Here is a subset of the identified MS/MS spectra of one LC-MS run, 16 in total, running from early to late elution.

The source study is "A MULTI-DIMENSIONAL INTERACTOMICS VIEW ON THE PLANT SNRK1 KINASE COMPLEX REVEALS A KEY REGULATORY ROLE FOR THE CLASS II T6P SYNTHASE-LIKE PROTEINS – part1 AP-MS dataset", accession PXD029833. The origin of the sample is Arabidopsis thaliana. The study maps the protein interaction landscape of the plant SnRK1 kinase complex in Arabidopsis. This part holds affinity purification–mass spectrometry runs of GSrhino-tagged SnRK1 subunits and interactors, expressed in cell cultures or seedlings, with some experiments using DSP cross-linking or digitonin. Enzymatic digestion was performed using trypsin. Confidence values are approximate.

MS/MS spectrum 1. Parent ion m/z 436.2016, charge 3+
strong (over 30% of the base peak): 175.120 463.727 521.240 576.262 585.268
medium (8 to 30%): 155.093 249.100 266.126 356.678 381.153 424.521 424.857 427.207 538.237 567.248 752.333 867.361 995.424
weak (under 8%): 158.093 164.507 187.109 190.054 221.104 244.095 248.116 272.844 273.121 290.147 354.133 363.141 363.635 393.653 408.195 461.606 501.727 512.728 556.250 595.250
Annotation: y1+ +R = 175.12, y2+ +D = 290.15, y3+ +H = 427.21, y4+ +E = 556.25, y5++ +R = 356.68, y7++ +VD = 463.73, y8++ +D = 521.24, y9++ +Q = 585.27, b2+ +HQ = 266.13, b3+ +D = 381.15, b5+ +VD = 595.25, y1-NH3+ = 158.09, y2-NH3+ = 273.12, y4-H2O+ = 538.24, y8-NH3++ = 512.73, y9-H2O++ = 576.26, b2-H2O+ = 248.12, b2-NH3+ = 249.10, b3-H2O+ = 363.14, int QD = 244.10
Possible identities: {"HQDVDREHDR": "very high, 99%"}
Elemental formula: C51H79N21O20
Backbone bonds with an ion: 8 of 9
Precursor neutral mass: 1305.583 Da
Residues whose order the peaks leave open: V4-D5

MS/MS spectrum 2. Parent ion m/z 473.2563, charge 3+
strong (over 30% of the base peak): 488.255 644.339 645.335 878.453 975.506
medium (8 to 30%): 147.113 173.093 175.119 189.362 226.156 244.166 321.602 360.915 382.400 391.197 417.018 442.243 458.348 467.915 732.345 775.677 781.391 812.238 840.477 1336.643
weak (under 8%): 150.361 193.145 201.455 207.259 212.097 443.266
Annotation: y1+ +K = 147.11, y2+ +P = 244.17, y6+ = 644.34, y7+ +H = 781.39, y7++ = 391.20, y8+ +P = 878.45, y9+ +P = 975.51, y9++ = 488.26, y12++ +GEK = 645.34, b4+ = 443.27, y2-H2O+ = 226.16
Possible identities: {"KGEKPPHGTQNPK": "very high, 99%"}
Elemental formula: C61H100N20O19
Backbone bonds with an ion: 7 of 12
Precursor neutral mass: 1416.747 Da
Residues whose order the peaks leave open: G2-K4, G8-N11

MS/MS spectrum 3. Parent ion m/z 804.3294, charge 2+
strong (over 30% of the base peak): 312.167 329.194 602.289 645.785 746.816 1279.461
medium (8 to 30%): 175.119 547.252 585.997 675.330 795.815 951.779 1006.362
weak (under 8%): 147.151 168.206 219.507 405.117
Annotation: y1+ +R = 175.12, y3+ +PG = 329.19, y6+ +SGE = 602.29, y12++ = 645.79, y14++ +SD = 746.82, b9+ = 1006.36, b12+ +SGE = 1279.46, y3-NH3+ = 312.17, precursor-NH3++ = 795.82
Possible identities: {"DSDSQSDRDSGEPGR": "high, 90%"}
Elemental formula: C59H94N22O31
Backbone bonds with an ion: 5 of 14
Precursor neutral mass: 1606.644 Da
Residues whose order the peaks leave open: S2-D3, S4-D9, S10-E12, P13-G14

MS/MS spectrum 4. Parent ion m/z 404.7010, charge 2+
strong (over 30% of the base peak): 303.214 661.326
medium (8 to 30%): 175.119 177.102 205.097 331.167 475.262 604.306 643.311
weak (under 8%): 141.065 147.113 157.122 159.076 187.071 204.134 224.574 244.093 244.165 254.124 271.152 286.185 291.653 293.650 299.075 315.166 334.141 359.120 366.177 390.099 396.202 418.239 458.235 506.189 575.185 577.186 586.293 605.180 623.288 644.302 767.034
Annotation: y1+ +R = 175.12, y2+ +K = 303.21, y3+ +D = 418.24, y4+ +G = 475.26, y5+ +E = 604.31, y6+ +G = 661.33, y6++ = 331.17, b2+ +FG = 205.10, b3+ +E = 334.14, b5+ +GD = 506.19, y2-NH3+ = 286.19, y4-NH3+ = 458.24, y5-H2O+ = 586.29, y5-H2O++ = 293.65, y6-H2O+ = 643.31, y6-NH3+ = 644.30, a2+ = 177.10, int GE-CO = 159.08, int GE = 187.07, int GEG = 244.09, int GEGD = 359.12
Possible identities: {"FGEGDKR": "very high, 99%"}
Elemental formula: C34H53N11O12
Backbone bonds with an ion: 6 of 6
Precursor neutral mass: 807.387 Da
Residues whose order the peaks leave open: none

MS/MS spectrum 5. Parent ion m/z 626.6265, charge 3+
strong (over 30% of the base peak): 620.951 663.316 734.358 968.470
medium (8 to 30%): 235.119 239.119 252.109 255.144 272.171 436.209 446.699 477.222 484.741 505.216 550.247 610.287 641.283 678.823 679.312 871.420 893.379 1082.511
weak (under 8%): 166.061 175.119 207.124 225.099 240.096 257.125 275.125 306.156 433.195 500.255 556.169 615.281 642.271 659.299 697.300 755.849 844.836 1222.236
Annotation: y1+ +R = 175.12, y2+ +P = 272.17, y4+ +NN = 500.26, y5+ +Y = 663.32, y6+ +A = 734.36, y7+ +H = 871.42, y7++ = 436.21, y8+ +P = 968.47, y8++ = 484.74, y9+ +N = 1082.51, y10++ +H = 610.29, y11++ +H = 678.82, b2+ +QQ = 257.13, b5+ +QHH = 659.30, y2-NH3+ = 255.14, b2-NH3+ = 240.10, b4-NH3+ = 505.22, b5-H2O+ = 641.28, b5-NH3+ = 642.27, b7-NH3+ = 893.38, b7-H2O++ = 446.70, precursor-NH3+++ = 620.95, int PH-CO = 207.12, int PH = 235.12, int HN = 252.11, int HH = 275.13, int PHA = 306.16, int PHAYNN = 697.30
Possible identities: {"QQQHHHNPHAYNNPR": "very high, 99%"}
Elemental formula: C79H112N32O23
Backbone bonds with an ion: 11 of 14
Precursor neutral mass: 1876.858 Da
Residues whose order the peaks leave open: Q3-H4

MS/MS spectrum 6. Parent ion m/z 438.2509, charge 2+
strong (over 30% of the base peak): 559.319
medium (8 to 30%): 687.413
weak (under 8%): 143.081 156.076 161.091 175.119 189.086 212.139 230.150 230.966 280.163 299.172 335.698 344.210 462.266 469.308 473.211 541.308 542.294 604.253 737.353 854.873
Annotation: y1+ +R = 175.12, y4+ +SSL = 462.27, y5+ +P = 559.32, y5++ = 280.16, y6+ +K = 687.41, y6++ = 344.21, b2+ +ST = 189.09, y5-H2O+ = 541.31, y5-NH3+ = 542.29, y6-NH3++ = 335.70, b3-H2O+ = 299.17, a2+ = 161.09, int TK-H2O = 212.14, int TK = 230.15
Possible identities: {"STKPSSLR": "very high, 99%"}
Elemental formula: C36H66N12O13
Backbone bonds with an ion: 4 of 7
Precursor neutral mass: 874.487 Da
Residues whose order the peaks leave open: S1-T2, S5-L7

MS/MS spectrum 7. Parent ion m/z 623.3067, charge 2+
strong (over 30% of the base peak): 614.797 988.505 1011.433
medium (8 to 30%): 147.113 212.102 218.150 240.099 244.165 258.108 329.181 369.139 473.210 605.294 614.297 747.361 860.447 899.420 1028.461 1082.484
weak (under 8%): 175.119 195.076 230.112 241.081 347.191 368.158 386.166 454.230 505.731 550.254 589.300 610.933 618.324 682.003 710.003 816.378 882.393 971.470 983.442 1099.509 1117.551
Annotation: y1+ +K = 147.11, y2+ +A = 218.15, y3+ +E = 347.19, y5+ +RD = 618.32, y6+ +E = 747.36, y7+ +I = 860.45, y8+ +Q = 988.51, y9+ +E = 1117.55, b2+ +QE = 258.11, b3+ +Q = 386.17, b7+ = 899.42, b8+ +E = 1028.46, b9+ +A = 1099.51, b9++ = 550.25, y3-H2O+ = 329.18, y8-NH3+ = 971.47, b2-H2O+ = 240.10, b2-NH3+ = 241.08, b3-H2O+ = 368.16, b3-NH3+ = 369.14, b7-NH3+ = 882.39, b8-NH3+ = 1011.43, b8-H2O++ = 505.73, b9-NH3+ = 1082.48, a2+ = 230.11, precursor-H2O++ = 614.30, precursor-NH3++ = 614.80
Possible identities: {"QEQIERDEAK": "very high, 99%"}
Elemental formula: C50H84N16O21
Backbone bonds with an ion: 8 of 9
Precursor neutral mass: 1244.599 Da
Residues whose order the peaks leave open: R6-D7

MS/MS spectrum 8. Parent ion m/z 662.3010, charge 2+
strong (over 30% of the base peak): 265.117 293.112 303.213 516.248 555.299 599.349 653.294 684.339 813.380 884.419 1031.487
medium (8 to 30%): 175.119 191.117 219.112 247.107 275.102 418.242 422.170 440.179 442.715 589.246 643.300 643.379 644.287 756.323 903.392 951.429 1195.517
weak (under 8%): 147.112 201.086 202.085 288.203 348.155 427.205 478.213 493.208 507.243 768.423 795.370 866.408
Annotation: y1+ +K = 147.11, y2+ +R = 303.21, y3+ +D = 418.24, y4+ +H = 555.30, y5+ +E = 684.34, y6+ +E = 813.38, y7+ +A = 884.42, y7++ = 442.72, y8+ +F = 1031.49, y8++ = 516.25, b2+ +EY = 293.11, b3+ +F = 440.18, b9++ = 589.25, y6-H2O+ = 795.37, y7-H2O+ = 866.41, y8-H2O++ = 507.24, b2-H2O+ = 275.10, b3-H2O+ = 422.17, b4-H2O+ = 493.21, a2+ = 265.12, precursor-H2O++ = 653.29, int FA-CO = 191.12, int AE = 201.09, int FA = 219.11, int FAE = 348.16
Possible identities: {"EYFAEEHDRK": "very high, 99%"}
Elemental formula: C58H82N16O20
Backbone bonds with an ion: 8 of 9
Precursor neutral mass: 1322.587 Da
Residues whose order the peaks leave open: E1-Y2

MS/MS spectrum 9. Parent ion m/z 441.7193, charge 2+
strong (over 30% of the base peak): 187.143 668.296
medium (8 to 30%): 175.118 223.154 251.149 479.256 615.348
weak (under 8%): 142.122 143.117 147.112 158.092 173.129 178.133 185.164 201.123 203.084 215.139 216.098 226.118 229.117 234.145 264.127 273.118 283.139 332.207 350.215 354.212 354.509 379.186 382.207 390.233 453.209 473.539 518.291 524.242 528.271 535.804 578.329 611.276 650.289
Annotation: y1+ +R = 175.12, y3+ +YD = 453.21, y4+ +A = 524.24, y5+ +S = 611.28, y6+ +G = 668.30, b2+ +TI = 215.14, y1-NH3+ = 158.09, y2-NH3+ = 273.12, y6-H2O+ = 650.29, a2+ = 187.14, int GSA = 216.10
Possible identities: {"TIGSAYDR": "very high, 98%"}
Elemental formula: C37H59N11O14
Backbone bonds with an ion: 5 of 7
Precursor neutral mass: 881.424 Da
Residues whose order the peaks leave open: T1-I2, Y6-D7

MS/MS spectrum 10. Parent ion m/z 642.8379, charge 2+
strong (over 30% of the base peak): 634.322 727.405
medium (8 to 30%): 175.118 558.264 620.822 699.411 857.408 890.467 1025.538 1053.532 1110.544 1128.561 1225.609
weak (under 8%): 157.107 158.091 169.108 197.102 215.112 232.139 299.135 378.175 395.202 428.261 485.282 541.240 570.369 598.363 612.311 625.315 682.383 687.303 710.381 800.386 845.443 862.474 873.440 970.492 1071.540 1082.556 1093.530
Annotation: y1+ +R = 175.12, y2+ +G = 232.14, y3+ +Y = 395.20, y4+ +Y = 558.26, y5+ +E = 687.30, y6+ +L = 800.39, y7+ +G = 857.41, y8+ +I = 970.49, y9+ +T = 1071.54, y10+ +G = 1128.56, b4+ = 428.26, b5+ +G = 485.28, b6+ +L = 598.36, b7+ +E = 727.41, b8+ +Y = 890.47, b9+ +Y = 1053.53, b10+ +G = 1110.54, y1-H2O+ = 157.11, y1-NH3+ = 158.09, y2-NH3+ = 215.11, y3-NH3+ = 378.18, y4-NH3+ = 541.24, b2-NH3+ = 197.10, b7-NH3+ = 710.38, b8-NH3+ = 873.44, b10-NH3+ = 1093.53, a6+ = 570.37, a7+ = 699.41, a8+ = 862.47, a9+ = 1025.54, a10+ = 1082.56, precursor-NH3++ = 634.32
Possible identities: {"RGTIGLEYYGR": "very high, 99%"}
Elemental formula: C57H89N17O17
Backbone bonds with an ion: 10 of 10
Precursor neutral mass: 1283.661 Da
Residues whose order the peaks leave open: none

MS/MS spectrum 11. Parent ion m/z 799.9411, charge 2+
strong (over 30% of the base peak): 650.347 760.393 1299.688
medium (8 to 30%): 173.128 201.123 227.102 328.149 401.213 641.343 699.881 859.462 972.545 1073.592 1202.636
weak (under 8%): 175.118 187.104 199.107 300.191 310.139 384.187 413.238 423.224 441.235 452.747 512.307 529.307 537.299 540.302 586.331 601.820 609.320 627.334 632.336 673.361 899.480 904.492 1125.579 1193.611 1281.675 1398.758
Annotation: y1+ +R = 175.12, y3+ +PE = 401.21, y4+ +K = 529.31, y5+ +G = 586.33, y6+ +S = 673.36, y7+ +S = 760.39, y8+ +V = 859.46, y9+ +L = 972.55, y10+ +T = 1073.59, y10++ = 537.30, y11+ +E = 1202.64, y11++ = 601.82, y12+ +P = 1299.69, y12++ = 650.35, y13+ +V = 1398.76, y13++ = 699.88, b2+ +SI = 201.12, b3+ +V = 300.19, b6+ +PET = 627.33, y3-NH3+ = 384.19, y12-H2O+ = 1281.68, y12-H2O++ = 641.34, b6-H2O+ = 609.32, a2+ = 173.13, int PE-CO = 199.11, int PE = 227.10, int PET-H2O = 310.14, int PET = 328.15, int PETL = 441.24, int PETLV = 540.30
Possible identities: {"SIVPETLVSSGKPER": "very high, 99%"}
Elemental formula: C69H119N19O24
Backbone bonds with an ion: 12 of 14
Precursor neutral mass: 1597.868 Da
Residues whose order the peaks leave open: S1-I2, P13-E14

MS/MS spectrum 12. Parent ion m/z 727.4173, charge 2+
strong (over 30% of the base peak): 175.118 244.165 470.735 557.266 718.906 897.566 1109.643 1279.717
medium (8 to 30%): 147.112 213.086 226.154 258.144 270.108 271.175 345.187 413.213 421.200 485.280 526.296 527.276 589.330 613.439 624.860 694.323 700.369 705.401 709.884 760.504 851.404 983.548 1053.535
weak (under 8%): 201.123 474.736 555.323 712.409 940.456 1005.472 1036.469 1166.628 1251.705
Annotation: y1+ +R = 175.12, y5+ = 613.44, y6+ +F = 760.50, y7+ +H = 897.57, y9+ +PD = 1109.64, y9++ = 555.32, b3+ +STR = 345.19, b5+ +PD = 557.27, b6+ +H = 694.32, b7++ +F = 421.20, b8+ +V = 940.46, b8++ = 470.74, b9+ +I = 1053.54, b9++ = 527.28, b10+ +I = 1166.63, b11+ +L = 1279.72, y2-NH3+ = 271.18, y10-NH3++ = 624.86, precursor-NH3++ = 718.91, int PD = 213.09
Possible identities: {"STRPDHFVIILR": "very high, 99%"}
Elemental formula: C66H108N20O17
Backbone bonds with an ion: 8 of 11
Precursor neutral mass: 1452.820 Da
Residues whose order the peaks leave open: S1-R3, P4-D5

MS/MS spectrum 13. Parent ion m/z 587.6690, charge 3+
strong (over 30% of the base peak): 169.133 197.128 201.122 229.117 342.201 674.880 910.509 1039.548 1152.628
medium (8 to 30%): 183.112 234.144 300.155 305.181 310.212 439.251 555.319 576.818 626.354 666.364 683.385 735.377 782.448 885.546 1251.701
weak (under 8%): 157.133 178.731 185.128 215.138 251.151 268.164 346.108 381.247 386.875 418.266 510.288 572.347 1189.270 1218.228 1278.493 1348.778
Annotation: y2+ +SK = 234.14, y3+ +A = 305.18, y4+ +I = 418.27, y5+ +H = 555.32, y6+ +Q = 683.39, y7+ +V = 782.45, y9+ +GA = 910.51, y10+ +E = 1039.55, y11+ +L = 1152.63, y11++ = 576.82, y12+ +V = 1251.70, y12++ = 626.35, y13++ +P = 674.88, b2+ +ID = 229.12, b3+ +I = 342.20, b5+ +AP = 510.29, a2+ = 201.12, int IA-CO = 157.13, int PV-CO = 169.13, int IA = 185.13, int PV = 197.13, int HI = 251.15, int APV = 268.16, int DIA = 300.16, int PVL = 310.21, int IAPV = 381.25, int PVLE = 439.25
Possible identities: {"IDIAPVLEGAVQHIASK": "very high, 99%"}
Elemental formula: C79H133N21O24
Backbone bonds with an ion: 13 of 16
Precursor neutral mass: 1759.985 Da
Residues whose order the peaks leave open: I1-D2, G9-A10, S16-K17

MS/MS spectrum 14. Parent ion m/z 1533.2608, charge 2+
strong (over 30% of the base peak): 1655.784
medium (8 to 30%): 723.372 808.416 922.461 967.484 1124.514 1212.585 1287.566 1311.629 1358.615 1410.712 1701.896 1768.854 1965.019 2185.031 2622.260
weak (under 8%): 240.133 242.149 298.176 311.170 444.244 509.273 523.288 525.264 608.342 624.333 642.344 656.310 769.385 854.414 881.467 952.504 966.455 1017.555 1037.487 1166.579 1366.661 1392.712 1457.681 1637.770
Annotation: y5+ = 523.29, y6+ +T = 624.33, y8+ +PS = 808.42, y9+ +N = 922.46, y10+ +D = 1037.49, y11+ +S = 1124.51, y12+ +Y = 1287.57, y13+ +A = 1358.62, y14+ +V = 1457.68, y16+ +PT = 1655.78, y17+ +L = 1768.85, y21+ = 2185.03, y24++ +PAA = 1212.59, y26+ +PT = 2622.26, y26++ = 1311.63, b4+ = 444.24, b6+ +PT = 642.34, b9+ +PAA = 881.47, b10+ +A = 952.50, b14+ = 1410.71, y16-H2O+ = 1637.77, y27-H2O++ = 1366.66, b3-H2O+ = 298.18, b14-H2O+ = 1392.71, int PAA = 240.13, int LQ = 242.15, int PAAA = 311.17, int PTPAAA = 509.27, int PAAAVD = 525.26
Possible identities: {"TTLQPTPAAAVDMLPTVAYSDNPSTSFAAK": "very high, 99%"}
Elemental formula: C135H213N33O46S
Backbone bonds with an ion: 15 of 29
Precursor neutral mass: 3064.507 Da
Residues whose order the peaks leave open: T1-Q4, P5-T6, P7-A9, V11-M13, P15-T16, P23-S24, S26-K30

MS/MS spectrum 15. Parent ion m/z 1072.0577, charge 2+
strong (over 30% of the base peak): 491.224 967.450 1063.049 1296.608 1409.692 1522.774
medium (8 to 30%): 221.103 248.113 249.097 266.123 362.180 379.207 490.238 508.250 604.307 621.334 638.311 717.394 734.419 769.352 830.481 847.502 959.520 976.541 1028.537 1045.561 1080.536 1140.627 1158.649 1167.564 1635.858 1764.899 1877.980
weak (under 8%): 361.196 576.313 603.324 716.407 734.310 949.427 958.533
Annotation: y5+ = 638.31, y6+ +M = 769.35, y8+ +PT = 967.45, y9+ +I = 1080.54, y10+ +S = 1167.56, y11+ +E = 1296.61, y12+ +L = 1409.69, y13+ +L = 1522.77, y14+ +I = 1635.86, y15+ +E = 1764.90, y16+ +L = 1877.98, b2+ +QH = 266.12, b3+ +L = 379.21, b4+ +E = 508.25, b5+ +I = 621.33, b6+ +L = 734.42, b7+ +L = 847.50, b8+ +E = 976.54, b2-H2O+ = 248.11, b2-NH3+ = 249.10, b3-H2O+ = 361.20, b3-NH3+ = 362.18, b4-H2O+ = 490.24, b4-NH3+ = 491.22, b5-H2O+ = 603.32, b5-NH3+ = 604.31, b6-H2O+ = 716.41, b6-NH3+ = 717.39, b8-H2O+ = 958.53, b8-NH3+ = 959.52, b9-H2O+ = 1045.56, b10-H2O+ = 1158.65, precursor-H2O++ = 1063.05, int PTMFQE = 734.31
Possible identities: {"QHLEILLESIPTMFQESK": "very high, 99%"}
Elemental formula: C96H155N23O30S
Backbone bonds with an ion: 11 of 17
Precursor neutral mass: 2142.101 Da
Residues whose order the peaks leave open: Q1-H2, P11-T12, F14-K18

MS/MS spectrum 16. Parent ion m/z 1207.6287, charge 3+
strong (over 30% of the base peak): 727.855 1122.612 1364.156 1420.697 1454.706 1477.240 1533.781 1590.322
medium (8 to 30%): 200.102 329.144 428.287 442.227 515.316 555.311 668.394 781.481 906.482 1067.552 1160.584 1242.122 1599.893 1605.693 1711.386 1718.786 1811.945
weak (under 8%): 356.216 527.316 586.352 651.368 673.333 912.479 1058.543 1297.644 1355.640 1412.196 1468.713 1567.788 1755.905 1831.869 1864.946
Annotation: y4+ = 428.29, y5+ +S = 515.32, y6+ +A = 586.35, y8+ +YY = 912.48, y10+ +PI = 1122.61, y14+ = 1599.89, y16+ +PD = 1811.95, y16++ = 906.48, y19++ +ANH = 1067.55, y20++ +W = 1160.58, y21++ +Y = 1242.12, y23++ +DE = 1364.16, y24++ +L = 1420.70, y25++ +I = 1477.24, y26++ +L = 1533.78, y27++ +L = 1590.32, y29++ +EL = 1711.39, b2+ +AQ = 200.10, b3+ +E = 329.14, b4+ +L = 442.23, b5+ +L = 555.31, b6+ +L = 668.39, b7+ +I = 781.48, y19-H2O++ = 1058.54, y22-H2O++ = 1297.64, y23-NH3++ = 1355.64, y24-NH3++ = 1412.20, b6-NH3+ = 651.37, a5+ = 527.32, int ELL = 356.22
Possible identities: {"AQELLLILDEYWANHPDLHNIPIYYASPLAK": "very high, 99%"}
Elemental formula: C171H254N40O47
Backbone bonds with an ion: 17 of 30
Precursor neutral mass: 3619.864 Da
Residues whose order the peaks leave open: A1-Q2, D9-E10, A13-H15, P16-D17, L18-I21, P22-I23, P28-K31